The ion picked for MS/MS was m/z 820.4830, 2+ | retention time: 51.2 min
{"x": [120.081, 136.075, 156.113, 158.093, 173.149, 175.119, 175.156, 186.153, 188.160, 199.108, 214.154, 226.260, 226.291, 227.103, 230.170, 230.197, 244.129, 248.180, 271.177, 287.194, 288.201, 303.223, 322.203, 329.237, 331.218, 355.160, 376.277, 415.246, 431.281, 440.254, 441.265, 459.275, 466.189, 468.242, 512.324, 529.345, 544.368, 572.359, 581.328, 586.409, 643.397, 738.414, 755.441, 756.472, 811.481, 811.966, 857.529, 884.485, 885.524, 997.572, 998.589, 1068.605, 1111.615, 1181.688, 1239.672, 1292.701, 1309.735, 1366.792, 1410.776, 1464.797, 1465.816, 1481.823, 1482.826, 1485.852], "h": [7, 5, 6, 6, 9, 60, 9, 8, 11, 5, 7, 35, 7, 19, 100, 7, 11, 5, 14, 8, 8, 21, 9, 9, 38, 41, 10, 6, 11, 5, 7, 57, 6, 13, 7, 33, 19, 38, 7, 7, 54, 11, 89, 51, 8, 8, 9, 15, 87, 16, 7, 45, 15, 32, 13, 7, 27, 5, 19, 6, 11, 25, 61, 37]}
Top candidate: (+229.16)-TQIALEPEQILR (confidence 0.99)
Calculated mass: 1638.9508 Da | Matched intensity: 73% | Protein's organism: Homo sapiens | Observed mass: 1638.951 Da
Explained peaks:
y_1-NH3 158.093
y_1 175.119
int(EP-CO) 199.108
int(EP) 227.103
tag ion 230.170
y_2-NH3 271.177
y_2 288.201
a_1 303.223
b_1 331.218
int(PEQ) 355.160
a_2 431.281
b_2-H2O 441.265
b_2 459.275
int(PEQI) 468.242
y_4-NH3 512.324
y_4 529.345
a_3 544.368
b_3 572.359
int(PEQIL) 581.328
b_4 643.397
y_6-NH3 738.414
y_6 755.441
b_5 756.472
parent-H2O++ 811.481
parent-NH3++ 811.966
a_6 857.529
y_7 884.485
b_6 885.524
y_8 997.572
y_9 1068.605
b_8 1111.615
y_10 1181.688
b_9 1239.672
y_11 1309.735

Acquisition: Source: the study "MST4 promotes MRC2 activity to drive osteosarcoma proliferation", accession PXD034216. Derived from Homo sapiens. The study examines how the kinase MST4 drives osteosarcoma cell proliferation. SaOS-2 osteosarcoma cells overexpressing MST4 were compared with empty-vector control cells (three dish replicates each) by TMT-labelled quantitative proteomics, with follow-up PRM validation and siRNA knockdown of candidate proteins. Sample conditions: strain: SaOS-2; material: osteosarcoma cells; tmt mix: MST4 overexpression and empty vector control, three replicates each. Cleavage enzyme: trypsin. Mass spectrometer: Orbitrap Fusion. Fragmentation method: HCD.